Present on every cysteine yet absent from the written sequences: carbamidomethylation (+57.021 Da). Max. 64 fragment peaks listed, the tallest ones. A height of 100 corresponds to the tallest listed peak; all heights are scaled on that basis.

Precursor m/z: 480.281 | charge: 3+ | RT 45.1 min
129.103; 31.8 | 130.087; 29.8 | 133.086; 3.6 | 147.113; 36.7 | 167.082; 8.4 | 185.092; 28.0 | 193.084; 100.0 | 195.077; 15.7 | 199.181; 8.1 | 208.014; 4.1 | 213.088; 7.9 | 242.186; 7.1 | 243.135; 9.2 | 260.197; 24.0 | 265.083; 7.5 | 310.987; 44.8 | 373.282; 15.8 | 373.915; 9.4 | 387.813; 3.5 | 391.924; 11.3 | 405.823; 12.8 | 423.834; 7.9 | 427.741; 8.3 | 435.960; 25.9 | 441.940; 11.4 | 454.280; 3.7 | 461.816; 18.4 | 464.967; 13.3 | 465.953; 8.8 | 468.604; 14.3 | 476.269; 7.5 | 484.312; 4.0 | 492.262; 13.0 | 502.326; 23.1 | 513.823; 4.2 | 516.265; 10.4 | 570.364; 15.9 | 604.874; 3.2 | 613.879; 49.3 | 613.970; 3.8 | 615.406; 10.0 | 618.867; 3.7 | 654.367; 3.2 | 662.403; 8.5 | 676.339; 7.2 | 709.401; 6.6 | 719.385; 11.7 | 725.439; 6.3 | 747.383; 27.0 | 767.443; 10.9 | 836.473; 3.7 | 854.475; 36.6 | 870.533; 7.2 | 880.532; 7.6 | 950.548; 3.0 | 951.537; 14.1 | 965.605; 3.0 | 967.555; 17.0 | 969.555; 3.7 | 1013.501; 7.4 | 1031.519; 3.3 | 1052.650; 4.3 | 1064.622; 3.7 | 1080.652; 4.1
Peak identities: 147.113: y(1) +K | 260.197: y(2) +L | 373.282: y(3) +I | 502.326: y(4) +E | 615.406: y(5) +I | 870.533: y(8) +PSA | 513.823: y(9)^2 +R | 570.364: y(10)^2 +L | 613.879: y(11)^2 +S | 662.403: y(12)^2 +P | 441.940: y(12)^3 | 213.088: b(2) +N[Deamidated]P | 129.103: y(1)-H2O | 130.087: y(1)-NH3 | 242.186: y(2)-H2O | 484.312: y(4)-H2O | 604.874: y(11)-H2O^2 | 195.077: b(2)-H2O | 185.092: a(2) | 454.280: internal-PSLR
Best match: N[Deamidated]PSLRPSAIEILK [99%]
Modified residues: deamidation on N1; Molecular formula: C64H111N17O20; Monoisotopic mass: 1437.8191 Da; Explained intensity: 38%; Cleavages seen: 10 of 12; Taxon: Homo sapiens; Measured neutral mass: 1437.821 Da

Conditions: The analysed material came from Homo sapiens. Proteolysis: trypsin. Fragmentation type: HCD.